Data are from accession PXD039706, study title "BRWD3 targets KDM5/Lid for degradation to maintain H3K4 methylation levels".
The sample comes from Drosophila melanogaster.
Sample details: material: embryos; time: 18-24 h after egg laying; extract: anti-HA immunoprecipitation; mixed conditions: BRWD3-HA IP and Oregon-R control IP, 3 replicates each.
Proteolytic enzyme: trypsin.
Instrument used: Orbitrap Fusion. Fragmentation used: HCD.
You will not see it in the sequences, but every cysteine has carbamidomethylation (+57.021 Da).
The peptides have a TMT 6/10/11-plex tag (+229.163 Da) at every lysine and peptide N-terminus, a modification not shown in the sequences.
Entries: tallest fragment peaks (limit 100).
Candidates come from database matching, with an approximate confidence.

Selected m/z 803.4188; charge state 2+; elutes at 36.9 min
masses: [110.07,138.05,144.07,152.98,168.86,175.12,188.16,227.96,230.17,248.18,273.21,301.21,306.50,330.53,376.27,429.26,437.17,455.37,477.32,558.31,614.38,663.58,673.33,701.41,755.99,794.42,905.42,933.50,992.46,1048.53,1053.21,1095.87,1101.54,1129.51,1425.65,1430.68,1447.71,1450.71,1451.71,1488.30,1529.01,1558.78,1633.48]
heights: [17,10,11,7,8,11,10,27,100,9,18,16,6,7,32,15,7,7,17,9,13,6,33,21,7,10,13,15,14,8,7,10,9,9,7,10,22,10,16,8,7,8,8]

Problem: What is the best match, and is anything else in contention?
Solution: AQEDMTSHTK, probability 0.99

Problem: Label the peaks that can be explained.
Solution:
* 110.07 = H immonium
* 230.17 = whole tag
* 273.21 = a1
* 301.21 = b1
* 376.27 = y1
* 429.26 = b2
* 477.32 = y2
* 558.31 = b3
* 614.38 = y3
* 673.33 = b4
* 701.41 = y4
* 794.42 = parent-18(2+)
* 905.42 = b6
* 933.50 = y6
* 992.46 = b7
* 1048.53 = y7
* 1129.51 = b8

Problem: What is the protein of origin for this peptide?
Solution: Bifunctional glutamate/proline--tRNA ligase (GluProRS, P28668), residues 1616 to 1625; it is shared, with other genes numbering 1.

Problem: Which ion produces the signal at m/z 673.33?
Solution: The ion b4 gives the peak at m/z 673.33; it corresponds to the first 4 residues (AQED), charge 1+.